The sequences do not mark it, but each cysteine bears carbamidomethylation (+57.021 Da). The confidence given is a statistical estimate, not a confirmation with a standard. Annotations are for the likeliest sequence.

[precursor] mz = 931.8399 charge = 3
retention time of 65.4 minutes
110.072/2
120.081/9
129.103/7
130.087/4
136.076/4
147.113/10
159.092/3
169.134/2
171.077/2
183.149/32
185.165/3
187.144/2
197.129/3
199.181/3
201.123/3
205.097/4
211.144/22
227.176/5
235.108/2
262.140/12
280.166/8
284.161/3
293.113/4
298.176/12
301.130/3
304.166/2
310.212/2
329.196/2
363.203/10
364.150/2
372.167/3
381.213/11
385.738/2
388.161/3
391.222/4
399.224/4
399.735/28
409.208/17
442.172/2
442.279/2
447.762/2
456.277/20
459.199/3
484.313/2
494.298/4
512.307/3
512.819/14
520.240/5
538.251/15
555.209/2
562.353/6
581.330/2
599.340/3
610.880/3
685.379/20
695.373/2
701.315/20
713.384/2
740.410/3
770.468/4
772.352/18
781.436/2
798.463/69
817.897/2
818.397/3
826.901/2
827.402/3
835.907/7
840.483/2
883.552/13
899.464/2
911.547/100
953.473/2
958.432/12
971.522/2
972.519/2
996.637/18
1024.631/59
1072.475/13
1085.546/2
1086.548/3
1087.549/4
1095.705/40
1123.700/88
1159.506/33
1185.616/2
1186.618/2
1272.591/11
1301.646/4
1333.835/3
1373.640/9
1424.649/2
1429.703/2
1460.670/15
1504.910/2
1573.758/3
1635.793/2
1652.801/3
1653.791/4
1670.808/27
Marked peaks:
m/z 147.113: y1
m/z 262.140: y2
m/z 409.208: y3
m/z 538.251: y4
m/z 701.315: y5
m/z 772.352: y6
m/z 958.432: y7
m/z 1072.475: y8
m/z 1159.506: y9
m/z 1272.591: y10
m/z 1373.640: y11
m/z 1460.670: y12
m/z 1573.758: y13
m/z 1670.808: y14
m/z 835.907: y14^2
m/z 685.379: b6
m/z 798.463: b7
m/z 399.735: b7^2
m/z 911.547: b8
m/z 456.277: b8^2
m/z 1024.631: b9
m/z 512.819: b9^2
m/z 1123.700: b10
m/z 562.353: b10^2
m/z 610.880: b11^2
m/z 1333.835: b12
m/z 129.103: y1-H2O
m/z 130.087: y1-NH3
m/z 520.240: y4-H2O
m/z 1652.801: y14-H2O
m/z 1653.791: y14-NH3
m/z 826.901: y14-H2O^2
m/z 827.402: y14-NH3^2
m/z 781.436: b7-NH3
m/z 391.222: b7-NH3^2
m/z 447.762: b8-NH3^2
m/z 770.468: a7
m/z 883.552: a8
m/z 996.637: a9
m/z 1095.705: a10
m/z 169.134: internal VP-CO
m/z 183.149: internal PL-CO
m/z 197.129: internal VP
m/z 199.181: internal LI-CO
m/z 201.123: internal LS
m/z 211.144: internal PL
m/z 227.176: internal LI
m/z 235.108: internal AY
m/z 280.166: internal PLS-H2O
m/z 293.113: internal YE
m/z 298.176: internal PLS
m/z 301.130: internal NW
m/z 310.212: internal IVP
m/z 364.150: internal AYE
m/z 372.167: internal NWA
m/z 388.161: internal SNW
m/z 399.224: internal PLST
m/z 459.199: internal SNWA
m/z 512.307: internal PLSTL
m/z 555.209: internal YEFD
m/z 599.340: internal PLSTLS
m/z 120.081: immonium F
m/z 136.076: immonium Y
m/z 159.092: immonium W
Proposed peptides:
* RINGPFLIIVPLSTLSNWAYEFDK, 0.99
Modifications: none | Molecular formula: C133H201N31O35 | Taxon: Homo sapiens | Neutral mass: 2792.498 Da | Order not shown by the fragments: R1-F6

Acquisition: Sample from Homo sapiens. Sample details: strain: HEK293; material: cells; method: SILAC labelling; fraction: 13. Protease for the digest: trypsin. Fragmentation = HCD.